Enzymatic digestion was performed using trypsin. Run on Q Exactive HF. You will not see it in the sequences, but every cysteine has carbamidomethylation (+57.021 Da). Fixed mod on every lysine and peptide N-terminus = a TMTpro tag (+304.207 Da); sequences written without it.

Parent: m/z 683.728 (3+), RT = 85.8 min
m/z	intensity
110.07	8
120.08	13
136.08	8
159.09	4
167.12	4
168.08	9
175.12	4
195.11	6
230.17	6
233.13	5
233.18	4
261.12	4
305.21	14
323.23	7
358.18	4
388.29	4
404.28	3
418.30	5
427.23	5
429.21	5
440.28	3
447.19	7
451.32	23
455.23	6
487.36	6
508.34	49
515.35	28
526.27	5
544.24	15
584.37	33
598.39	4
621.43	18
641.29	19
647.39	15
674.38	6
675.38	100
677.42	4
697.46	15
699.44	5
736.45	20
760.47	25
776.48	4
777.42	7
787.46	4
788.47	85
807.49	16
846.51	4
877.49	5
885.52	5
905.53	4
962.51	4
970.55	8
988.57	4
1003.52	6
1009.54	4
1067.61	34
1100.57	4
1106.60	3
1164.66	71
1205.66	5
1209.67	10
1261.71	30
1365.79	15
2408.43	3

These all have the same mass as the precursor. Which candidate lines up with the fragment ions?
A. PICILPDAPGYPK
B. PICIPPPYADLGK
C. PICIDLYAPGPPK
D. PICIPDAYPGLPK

Answer: B, PICIPPPYADLGK.

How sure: 98%
Peak assignments: 451.32 (y1) | 508.34 (y2) | 621.43 (y3) | 736.45 (y4) | 807.49 (y5) | 970.55 (y6) | 1067.61 (y7) | 1164.66 (y8) | 1261.71 (y9) | 515.35 (b2) | 675.38 (b3) | 788.47 (b4) | 885.52 (b5) | 487.36 (a2) | 647.39 (a3) | 760.47 (a4) | 167.12 (internal PP-CO) | 195.11 (internal PP) | 233.13 (internal PY-CO) | 261.12 (internal PY) | 358.18 (internal PPY) | 429.21 (internal PPYA) | 447.19 (internal PYAD) | 455.23 (internal PPPY) | 526.27 (internal PPPYA) | 544.24 (internal PPYAD) | 641.29 (internal PPPYAD) | 136.08 (imm(Y)) | 305.21 (whole tag)